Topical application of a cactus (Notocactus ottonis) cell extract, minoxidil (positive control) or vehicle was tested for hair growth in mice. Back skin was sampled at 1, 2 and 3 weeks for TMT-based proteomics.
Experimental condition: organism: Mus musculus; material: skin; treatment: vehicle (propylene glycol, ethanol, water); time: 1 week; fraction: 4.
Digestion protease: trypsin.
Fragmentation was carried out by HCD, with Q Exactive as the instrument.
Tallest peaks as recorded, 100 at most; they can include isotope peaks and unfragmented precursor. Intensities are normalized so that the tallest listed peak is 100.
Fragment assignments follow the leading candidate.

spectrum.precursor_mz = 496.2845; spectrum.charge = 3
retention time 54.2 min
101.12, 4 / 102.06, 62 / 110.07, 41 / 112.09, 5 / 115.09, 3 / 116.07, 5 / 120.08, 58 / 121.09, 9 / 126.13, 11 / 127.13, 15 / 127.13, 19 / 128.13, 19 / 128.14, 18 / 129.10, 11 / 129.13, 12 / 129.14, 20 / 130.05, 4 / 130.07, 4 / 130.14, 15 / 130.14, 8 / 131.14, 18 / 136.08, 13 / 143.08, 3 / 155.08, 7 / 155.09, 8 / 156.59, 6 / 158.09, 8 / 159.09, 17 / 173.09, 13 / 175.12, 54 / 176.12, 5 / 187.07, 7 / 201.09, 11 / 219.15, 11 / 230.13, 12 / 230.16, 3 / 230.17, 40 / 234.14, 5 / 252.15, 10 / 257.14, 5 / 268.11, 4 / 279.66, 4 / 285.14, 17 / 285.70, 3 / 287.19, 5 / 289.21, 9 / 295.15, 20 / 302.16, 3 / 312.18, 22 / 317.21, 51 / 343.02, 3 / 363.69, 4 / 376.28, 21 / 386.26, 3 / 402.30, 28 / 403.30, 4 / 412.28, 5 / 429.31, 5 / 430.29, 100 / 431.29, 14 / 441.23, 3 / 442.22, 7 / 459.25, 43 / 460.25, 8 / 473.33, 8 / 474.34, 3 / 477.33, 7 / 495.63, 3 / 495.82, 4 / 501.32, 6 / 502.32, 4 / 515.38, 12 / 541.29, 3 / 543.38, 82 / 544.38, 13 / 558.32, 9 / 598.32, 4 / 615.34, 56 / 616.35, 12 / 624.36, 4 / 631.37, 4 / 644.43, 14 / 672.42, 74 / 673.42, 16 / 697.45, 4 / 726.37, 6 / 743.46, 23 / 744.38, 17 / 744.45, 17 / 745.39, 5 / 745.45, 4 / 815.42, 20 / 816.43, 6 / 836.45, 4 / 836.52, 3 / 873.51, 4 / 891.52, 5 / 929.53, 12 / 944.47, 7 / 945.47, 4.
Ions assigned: 175.12 [y1 +R] | 312.18 [y2 +H] | 156.59 [y2++] | 459.25 [y3 +F] | 230.13 [y3++] | 558.32 [y4 +V] | 279.66 [y4++] | 615.34 [y5 +G] | 744.38 [y6 +E] | 815.42 [y7 +A] | 944.47 [y8 +E] | 317.21 [b1 +(tmt)-S] | 430.29 [b2 +I] | 543.38 [b3 +L] | 672.42 [b4 +E] | 743.46 [b5 +A] | 929.53 [b7 +EG] | 158.09 [y1-NH3] | 295.15 [y2-NH3] | 442.22 [y3-NH3] | 541.29 [y4-NH3] | 598.32 [y5-NH3] | 726.37 [y6-H2O] | 363.69 [y6-H2O++] | 412.28 [b2-H2O] | 289.21 [a1] | 402.30 [a2] | 515.38 [a3] | 644.43 [a4] | 173.09 [int EA-CO] | 187.07 [int EG] | 201.09 [int EA] | 257.14 [int FH-CO] | 285.14 [int FH] | 441.23 [int GVFH] | 102.06 [imm(E)] | 110.07 [imm(H)] | 112.09 [imm(R-NH3)] | 120.08 [imm(F)] | 230.17 [whole tag] | 126.13 [reporter ion] | 127.13 [reporter ion] | 127.13 [reporter ion] | 128.13 [reporter ion] | 128.14 [reporter ion] | 129.13 [reporter ion] | 129.14 [reporter ion] | 130.14 [reporter ion] | 130.14 [reporter ion] | 131.14 [reporter ion] | 121.09 [imm(F) isotope] | 176.12 [y1 isotope] | 403.30 [a2 isotope] | 431.29 [b2 isotope] | 460.25 [y3 isotope] | 544.38 [b3 isotope] | 616.35 [y5 isotope] | 673.42 [b4 isotope] | 745.39 [y6 isotope] | 816.43 [y7 isotope] | 945.47 [y8 isotope]
Peptide matches:
- (tmt)-SILEAEGVFHR, near certain
Modified residues: a TMT 6/10/11-plex tag on the N-terminus | Molecular formula: C64[13C]4H108N17[15N]O19 | Monoisotopic mass: 1485.8143 Da | Explained intensity: 83% | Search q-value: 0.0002 | Neutral mass: 1485.832 Da